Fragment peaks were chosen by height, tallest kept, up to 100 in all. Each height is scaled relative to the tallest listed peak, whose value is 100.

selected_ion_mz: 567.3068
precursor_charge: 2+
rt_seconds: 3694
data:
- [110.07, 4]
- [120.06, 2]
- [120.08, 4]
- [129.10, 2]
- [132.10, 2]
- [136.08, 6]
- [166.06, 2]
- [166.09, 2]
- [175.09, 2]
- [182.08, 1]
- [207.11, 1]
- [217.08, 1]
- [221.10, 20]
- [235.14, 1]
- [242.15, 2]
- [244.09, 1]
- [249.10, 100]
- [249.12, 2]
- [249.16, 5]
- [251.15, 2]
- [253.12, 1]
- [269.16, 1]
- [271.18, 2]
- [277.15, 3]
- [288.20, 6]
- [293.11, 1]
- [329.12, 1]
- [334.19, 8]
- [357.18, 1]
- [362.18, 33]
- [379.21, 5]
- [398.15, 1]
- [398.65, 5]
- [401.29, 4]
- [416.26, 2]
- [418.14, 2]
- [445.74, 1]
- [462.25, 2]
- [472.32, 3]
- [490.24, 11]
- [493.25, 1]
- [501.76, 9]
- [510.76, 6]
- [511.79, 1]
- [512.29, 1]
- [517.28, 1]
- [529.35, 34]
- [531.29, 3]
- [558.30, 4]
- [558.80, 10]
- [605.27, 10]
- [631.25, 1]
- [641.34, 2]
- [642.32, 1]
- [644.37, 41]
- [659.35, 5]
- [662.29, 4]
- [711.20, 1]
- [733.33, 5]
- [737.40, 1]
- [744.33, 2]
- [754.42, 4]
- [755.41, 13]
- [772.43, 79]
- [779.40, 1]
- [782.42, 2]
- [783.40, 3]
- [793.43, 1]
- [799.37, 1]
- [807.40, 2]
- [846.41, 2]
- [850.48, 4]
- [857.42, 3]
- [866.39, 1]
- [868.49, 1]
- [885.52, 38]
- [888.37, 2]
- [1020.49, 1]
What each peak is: 132.10: y1 | 288.20: y2 | 401.29: y3 | 472.32: y4 | 529.35: y5 | 644.37: y6 | 772.43: y7 | 885.52: y8 | 511.79: y9^2+ | 249.10: b2 | 362.18: b3 | 490.24: b4 | 605.27: b5 | 662.29: b6 | 733.33: b7 | 846.41: b8 | 501.76: b9^2+ | 271.18: y2-17 | 754.42: y7-18 | 755.41: y7-17 | 868.49: y8-17 | 493.25: b9-17^2+ | 221.10: a2 | 334.19: a3 | 462.25: a4 | 558.30: precursor-18^2+ | 558.80: precursor-17^2+ | 242.15: IQ internal | 244.09: QD internal | 251.15: HI internal | 357.18: IQD internal | 379.21: HIQ internal | 110.07: immonium H | 512.29: y9^2+ iso1
Call: (-17.03)-QHIQDGALRL, very strong
Calculated monoisotopic mass: 1132.5989 Da | Precursor error: +0.1 ppm | Share of listed intensity explained: 83% | Bond coverage: 9 of 9 | From protein: Mannosyl-oligosaccharide glucosidase (MOGS, Q13724) | Observed mass: 1132.599 Da | Stretches of unproven order: none

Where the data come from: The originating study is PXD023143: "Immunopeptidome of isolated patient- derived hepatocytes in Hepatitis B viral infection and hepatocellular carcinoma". The sample was sourced from Homo sapiens. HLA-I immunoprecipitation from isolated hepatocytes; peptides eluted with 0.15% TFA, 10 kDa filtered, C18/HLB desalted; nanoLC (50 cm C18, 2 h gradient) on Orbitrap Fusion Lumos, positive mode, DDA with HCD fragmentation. Sample details: extract: HLA-I bound peptides (immunoprecipitation). Digestion enzyme: none used. Acquisition: HCD on Orbitrap Fusion Lumos.